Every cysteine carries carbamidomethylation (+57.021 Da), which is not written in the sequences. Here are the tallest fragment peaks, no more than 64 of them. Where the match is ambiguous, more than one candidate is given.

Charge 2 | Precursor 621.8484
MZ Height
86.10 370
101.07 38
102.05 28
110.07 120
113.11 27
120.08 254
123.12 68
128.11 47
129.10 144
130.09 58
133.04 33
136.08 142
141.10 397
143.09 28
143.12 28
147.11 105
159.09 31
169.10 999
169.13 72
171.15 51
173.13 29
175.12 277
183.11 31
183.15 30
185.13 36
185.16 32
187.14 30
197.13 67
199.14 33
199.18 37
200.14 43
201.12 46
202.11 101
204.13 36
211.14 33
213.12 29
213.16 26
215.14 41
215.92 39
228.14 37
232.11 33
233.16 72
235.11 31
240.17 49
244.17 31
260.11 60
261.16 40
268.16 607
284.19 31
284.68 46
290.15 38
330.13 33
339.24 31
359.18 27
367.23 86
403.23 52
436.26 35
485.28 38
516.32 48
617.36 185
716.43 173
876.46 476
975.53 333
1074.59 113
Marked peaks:
175.12 y1 +R
290.15 y2 +D
403.23 y3 +L
516.32 y4 +L
617.36 y5 +T
716.43 y6 +V
876.46 y7 +C
975.53 y8 +V
1074.59 y9 +V
169.10 b2 +[Delta:H(2)C(2)]-AA
268.16 b3 +V
367.23 b4 +V
141.10 a2
240.17 a3
339.24 a4
171.15 internal VV-CO
173.13 internal VT-CO
183.11 internal VT-H2O
187.14 internal TL-CO
197.13 internal TL-H2O
199.14 internal VV
201.12 internal VT
215.14 internal TL
232.11 internal VC-CO
260.11 internal VC
359.18 internal VVC
86.10 imm(L/I)
133.04 imm(C(cam))
Peptide: [Delta:H(2)C(2)]-AAVVCVTLLDR [good, 85%]
PTMs: an acetaldehyde adduct on the N-terminus | Calculated mass: 1241.6802 Da | Precursor mass error: +1.7 ppm | Intensity explained: 70% | Cleavages seen: 9 of 10 | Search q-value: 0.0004 | Precursor neutral mass: 1241.682 Da

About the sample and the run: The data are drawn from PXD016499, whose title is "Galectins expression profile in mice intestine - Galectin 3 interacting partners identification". Material from Mus musculus was analysed. Sample conditions: strain: C57BL/6; material: jejunum enterocytes. Enzyme used for proteolysis: trypsin. These are HCD spectra.